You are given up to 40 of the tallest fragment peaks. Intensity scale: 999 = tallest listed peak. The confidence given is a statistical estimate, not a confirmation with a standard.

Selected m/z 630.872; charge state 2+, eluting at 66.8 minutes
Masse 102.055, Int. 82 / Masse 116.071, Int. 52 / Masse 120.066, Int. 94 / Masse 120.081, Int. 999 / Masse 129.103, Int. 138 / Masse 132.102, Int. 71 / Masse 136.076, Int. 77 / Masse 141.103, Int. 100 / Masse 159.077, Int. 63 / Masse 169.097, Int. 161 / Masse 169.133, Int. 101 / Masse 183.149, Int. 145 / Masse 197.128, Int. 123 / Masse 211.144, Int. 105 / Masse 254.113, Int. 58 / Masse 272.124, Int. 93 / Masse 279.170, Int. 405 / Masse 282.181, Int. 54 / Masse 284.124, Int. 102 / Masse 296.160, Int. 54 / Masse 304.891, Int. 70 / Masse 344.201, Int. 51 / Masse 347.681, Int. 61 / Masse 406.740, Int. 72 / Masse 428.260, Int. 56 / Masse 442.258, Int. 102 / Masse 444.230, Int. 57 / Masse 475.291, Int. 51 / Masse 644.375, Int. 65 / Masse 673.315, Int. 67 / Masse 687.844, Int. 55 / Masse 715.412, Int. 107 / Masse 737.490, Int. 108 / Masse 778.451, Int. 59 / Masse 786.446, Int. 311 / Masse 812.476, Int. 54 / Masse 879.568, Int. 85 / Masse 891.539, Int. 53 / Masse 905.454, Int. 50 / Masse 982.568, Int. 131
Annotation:
ion	m/z
F immonium	120.081
y2	279.170
b8	786.446
b2	169.097
PL-CO internal	183.149
b10	982.568
PV internal	197.128
b7	715.412
PL internal	211.144
b9^2	442.258
PV-CO internal	169.133
a2	141.103
Y immonium	136.076
y1	132.102
b6	644.375
b3	282.181
y4	475.291
Possible peptides:
  APLKYAAAPVFL 99%
Chemical formula: C63H97N13O14
Share of listed intensity explained: 66%
Precursor neutral mass: 1259.729 Da
Order not fixed by the main ion series: A1-P2, K4-A6

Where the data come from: The origin of the sample is Hermetia illucens. Conditions of this sample: material: whole larvae; time: fifth-instar larvae, 24 h after challenge; treatment: untreated control; extract: 8 M urea lysate, ultrafiltration filtrate (peptides). No protease was added before measurement. The mass spectrometer used was Q Exactive HF-X, with HCD as the fragmentation method.